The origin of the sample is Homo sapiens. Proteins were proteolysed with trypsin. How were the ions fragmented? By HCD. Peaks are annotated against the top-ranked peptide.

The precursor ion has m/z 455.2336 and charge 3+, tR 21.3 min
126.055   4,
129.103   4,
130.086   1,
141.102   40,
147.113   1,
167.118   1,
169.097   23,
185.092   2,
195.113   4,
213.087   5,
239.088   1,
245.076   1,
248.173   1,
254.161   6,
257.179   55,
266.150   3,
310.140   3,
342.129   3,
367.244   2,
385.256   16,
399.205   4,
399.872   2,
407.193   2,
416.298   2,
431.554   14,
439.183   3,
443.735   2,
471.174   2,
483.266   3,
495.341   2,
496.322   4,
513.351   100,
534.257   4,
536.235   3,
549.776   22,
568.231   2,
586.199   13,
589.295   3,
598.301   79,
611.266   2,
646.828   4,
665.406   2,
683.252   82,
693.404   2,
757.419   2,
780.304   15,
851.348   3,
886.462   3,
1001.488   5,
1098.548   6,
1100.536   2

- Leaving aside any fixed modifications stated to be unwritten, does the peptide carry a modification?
  None to report.

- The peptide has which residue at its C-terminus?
  K = lysine.

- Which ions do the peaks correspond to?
  147.113 -> y1, 416.298 -> y3, 513.351 -> y4, 257.179 -> y4 2+, 757.419 -> y6, 886.462 -> y7, 443.735 -> y7 2+, 1001.488 -> y8, 1098.548 -> y9, 549.776 -> y9 2+, 598.301 -> y10 2+, 399.205 -> y10 3+, 646.828 -> y11 2+, 431.554 -> y11 3+, 169.097 -> b2, 266.150 -> b3, 851.348 -> b8, 129.103 -> y1-H2O, 130.086 -> y1-NH3, 495.341 -> y4-H2O, 496.322 -> y4-NH3, 589.295 -> y10-H2O 2+, 141.102 -> a2, 167.118 -> int. PP-CO, 185.092 -> int. PD-CO, 195.113 -> int. PP, 213.087 -> int. PD, 245.076 -> int. DE, 254.161 -> int. PR, 310.140 -> int. PPD, 342.129 -> int. PDE, 367.244 -> int. PRL, 407.193 -> int. PPPD, 439.183 -> int. PPDE, 471.174 -> int. PDEE, 536.235 -> int. PPPDE, 586.199 -> int. PDEED, 683.252 -> int. PPDEED

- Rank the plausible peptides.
  APPPDEEDPRLK
Probability correct: 99%